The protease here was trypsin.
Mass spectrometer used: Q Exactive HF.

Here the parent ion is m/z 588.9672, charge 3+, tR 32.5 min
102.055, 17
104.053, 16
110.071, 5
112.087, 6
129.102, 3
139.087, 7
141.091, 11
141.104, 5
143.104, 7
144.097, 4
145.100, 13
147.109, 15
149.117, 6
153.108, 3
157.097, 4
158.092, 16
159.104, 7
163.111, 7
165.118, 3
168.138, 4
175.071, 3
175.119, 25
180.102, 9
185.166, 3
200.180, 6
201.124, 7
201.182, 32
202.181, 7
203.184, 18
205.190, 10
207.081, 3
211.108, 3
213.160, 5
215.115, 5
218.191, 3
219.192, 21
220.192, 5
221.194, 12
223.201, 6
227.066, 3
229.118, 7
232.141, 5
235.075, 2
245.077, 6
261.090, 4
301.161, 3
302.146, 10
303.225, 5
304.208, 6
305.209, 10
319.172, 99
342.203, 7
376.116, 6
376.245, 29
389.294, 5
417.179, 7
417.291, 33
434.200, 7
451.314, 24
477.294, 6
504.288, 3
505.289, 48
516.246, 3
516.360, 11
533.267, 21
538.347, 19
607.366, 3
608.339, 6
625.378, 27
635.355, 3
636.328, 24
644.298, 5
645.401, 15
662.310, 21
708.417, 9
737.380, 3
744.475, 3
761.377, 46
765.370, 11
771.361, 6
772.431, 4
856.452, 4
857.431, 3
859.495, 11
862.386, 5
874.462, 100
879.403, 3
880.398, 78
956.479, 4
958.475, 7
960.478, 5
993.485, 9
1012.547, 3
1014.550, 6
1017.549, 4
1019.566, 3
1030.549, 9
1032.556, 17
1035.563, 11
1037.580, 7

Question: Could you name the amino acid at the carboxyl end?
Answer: Lysine, K.

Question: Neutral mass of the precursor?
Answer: Take the m/z, subtract 1.00728, multiply what remains by 3, and you get 1763.880 Da.

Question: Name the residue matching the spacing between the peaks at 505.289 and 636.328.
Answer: The gap comes to 131.039. The residue that fits is methionine (M), residue mass 131.040.

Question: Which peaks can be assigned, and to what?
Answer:
102.055 → imm(E)
104.053 → imm(M)
305.209 → intact tag
376.116 → int MED
376.245 → b1
451.314 → y1
477.294 → a2
505.289 → b2
538.347 → y2
607.366 → y3-H2O
608.339 → a3
625.378 → y3
636.328 → b3
708.417 → y4-CH4SO
737.380 → a4
765.370 → b4
862.386 → b5-H2O
880.398 → b5
993.485 → b6

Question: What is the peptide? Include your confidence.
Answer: [iTRAQ8plex]-AEMEDLM[Oxidation]SSK[iTRAQ8plex], probability 99%
Another precursor seems to contribute: [iTRAQ8plex]-LVEVDSGR (2+, m/z 589.83): y1 175.119, y2 232.141, y3 319.172, y4 434.200, y5 533.267, y6 662.310, y7 761.377